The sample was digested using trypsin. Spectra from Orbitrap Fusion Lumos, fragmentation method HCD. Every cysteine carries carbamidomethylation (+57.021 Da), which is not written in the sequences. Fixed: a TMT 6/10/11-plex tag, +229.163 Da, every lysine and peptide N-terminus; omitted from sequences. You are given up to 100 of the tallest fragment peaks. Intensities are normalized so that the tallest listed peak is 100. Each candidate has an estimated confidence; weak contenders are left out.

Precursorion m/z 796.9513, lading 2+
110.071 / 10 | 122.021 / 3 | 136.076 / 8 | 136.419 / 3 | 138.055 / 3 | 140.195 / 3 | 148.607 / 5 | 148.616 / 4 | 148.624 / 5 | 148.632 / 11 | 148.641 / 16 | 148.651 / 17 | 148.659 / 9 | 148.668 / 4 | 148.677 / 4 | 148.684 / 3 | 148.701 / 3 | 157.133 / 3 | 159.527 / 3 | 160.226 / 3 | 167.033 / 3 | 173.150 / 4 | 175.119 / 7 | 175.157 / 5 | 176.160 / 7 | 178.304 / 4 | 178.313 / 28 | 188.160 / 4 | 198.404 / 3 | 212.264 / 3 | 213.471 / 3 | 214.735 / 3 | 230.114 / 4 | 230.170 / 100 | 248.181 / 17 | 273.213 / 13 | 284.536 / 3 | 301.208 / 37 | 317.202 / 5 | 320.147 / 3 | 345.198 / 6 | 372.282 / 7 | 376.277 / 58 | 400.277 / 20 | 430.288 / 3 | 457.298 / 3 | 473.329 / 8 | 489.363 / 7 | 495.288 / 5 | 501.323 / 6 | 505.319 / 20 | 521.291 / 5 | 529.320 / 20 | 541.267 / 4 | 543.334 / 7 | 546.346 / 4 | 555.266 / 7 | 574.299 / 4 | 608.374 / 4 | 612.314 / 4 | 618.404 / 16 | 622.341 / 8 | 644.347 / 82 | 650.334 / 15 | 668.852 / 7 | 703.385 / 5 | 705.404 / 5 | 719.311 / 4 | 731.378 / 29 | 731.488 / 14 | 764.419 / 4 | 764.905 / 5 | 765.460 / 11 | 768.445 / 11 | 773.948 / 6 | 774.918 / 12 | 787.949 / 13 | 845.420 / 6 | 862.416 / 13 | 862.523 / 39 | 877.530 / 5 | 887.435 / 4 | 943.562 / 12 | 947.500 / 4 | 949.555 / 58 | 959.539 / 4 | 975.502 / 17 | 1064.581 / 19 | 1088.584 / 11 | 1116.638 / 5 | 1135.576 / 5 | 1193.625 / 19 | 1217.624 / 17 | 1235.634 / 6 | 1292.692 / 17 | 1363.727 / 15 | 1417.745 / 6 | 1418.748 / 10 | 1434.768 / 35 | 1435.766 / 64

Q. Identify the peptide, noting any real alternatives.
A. AVEN(+0.98)SPFLEK (99%)

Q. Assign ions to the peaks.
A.
* 230.170 = cleaved tag
* 644.347 = b4
* 376.277 = y1
* 949.555 = y6
* 862.523 = y5
* 301.208 = b1
* 731.378 = b5
* 505.319 = y2
* 529.320 = b3
* 400.277 = b2
* 1193.625 = y8
* 1064.581 = y7
* 1292.692 = y9
* 975.502 = b7
* 1217.624 = b9
* 618.404 = y3
* 787.949 = prec-18^2
* 273.213 = a1
* 1088.584 = b8
* 372.282 = a2
* 501.323 = a3
* 703.385 = a5
* 947.500 = a7

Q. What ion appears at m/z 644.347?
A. At m/z 644.347: b4, corresponding to the first 4 residues (AVEN), charge 1+.